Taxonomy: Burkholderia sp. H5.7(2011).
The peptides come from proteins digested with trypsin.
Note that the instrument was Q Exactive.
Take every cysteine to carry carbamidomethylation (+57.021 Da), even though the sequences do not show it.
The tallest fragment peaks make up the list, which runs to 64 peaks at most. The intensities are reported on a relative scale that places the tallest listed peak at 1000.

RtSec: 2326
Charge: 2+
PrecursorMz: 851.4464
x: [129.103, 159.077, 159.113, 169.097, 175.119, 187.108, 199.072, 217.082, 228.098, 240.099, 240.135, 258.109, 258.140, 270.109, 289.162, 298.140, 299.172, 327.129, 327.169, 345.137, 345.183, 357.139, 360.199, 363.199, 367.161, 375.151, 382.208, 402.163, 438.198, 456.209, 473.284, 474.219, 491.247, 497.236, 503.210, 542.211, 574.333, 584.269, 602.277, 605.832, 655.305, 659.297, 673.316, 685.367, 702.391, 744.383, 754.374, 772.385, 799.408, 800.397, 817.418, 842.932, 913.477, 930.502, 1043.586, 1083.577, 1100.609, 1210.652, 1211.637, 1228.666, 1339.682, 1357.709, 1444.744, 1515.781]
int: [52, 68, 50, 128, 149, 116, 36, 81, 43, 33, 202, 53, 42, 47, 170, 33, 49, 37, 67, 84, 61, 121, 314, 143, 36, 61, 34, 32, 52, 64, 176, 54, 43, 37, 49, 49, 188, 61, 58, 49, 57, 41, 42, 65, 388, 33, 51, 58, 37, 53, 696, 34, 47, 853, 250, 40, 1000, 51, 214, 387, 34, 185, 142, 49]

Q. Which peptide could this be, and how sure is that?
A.
#1 VSASEQGLLDQTLANR | 99%

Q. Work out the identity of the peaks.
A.
| m/z | ion |
|---|---|
| 1100.609 | y10 |
| 930.502 | y8 |
| 817.418 | y7 |
| 702.391 | y6 |
| 1228.666 | y11 |
| 360.199 | y3 |
| 1043.586 | y9 |
| 1211.637 | y11-NH3 |
| 240.135 | b3-H2O |
| 574.333 | y5 |
| 1357.709 | y12 |
| 473.284 | y4 |
| 289.162 | y2 |
| 175.119 | y1 |
| 1444.744 | y13 |
| 169.097 | b2-H2O |
| 187.108 | b2 |
| 217.082 | internal-SE |
| 159.077 | internal-SA |
| 327.169 | b4-H2O |
| 685.367 | y6-NH3 |
| 456.209 | b5-H2O |
| 375.151 | internal-SASE |
| 584.269 | b6-H2O |
| 772.385 | b8 |
| 602.277 | b6 |
| 474.219 | b5 |
| 258.109 | internal-EQ |
| 800.397 | y7-NH3 |
| 1210.652 | y11-H2O |
| 754.374 | b8-H2O |
| 159.113 | a2 |
| 299.172 | internal-QGL |
| 605.832 | y11-H2O^2 |
| 1515.781 | y14 |
| 913.477 | y8-NH3 |
| 659.297 | b7 |
| 1083.577 | y10-NH3 |
| 799.408 | y7-H2O |
| 199.072 | internal-SE-H2O |
| 842.932 | parent-NH3^2 |
| 240.099 | internal-EQ-H2O |
| 402.163 | internal-SEQG |

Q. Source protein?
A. Cell envelope biogenesis protein OmpA (WK67_05665, A0AAU8UE36, Burkholderia ubonensis), residues 194 to 209; it is shared, with other genes numbering 11.

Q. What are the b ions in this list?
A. b2, b5, b6, b7 and b8.

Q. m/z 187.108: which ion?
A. m/z 187.108 corresponds to b2, i.e. the first 2 residues (VS), charge 1+.

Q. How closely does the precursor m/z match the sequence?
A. Compared with the calculated m/z (851.4419), the error amounts to +5.2 ppm.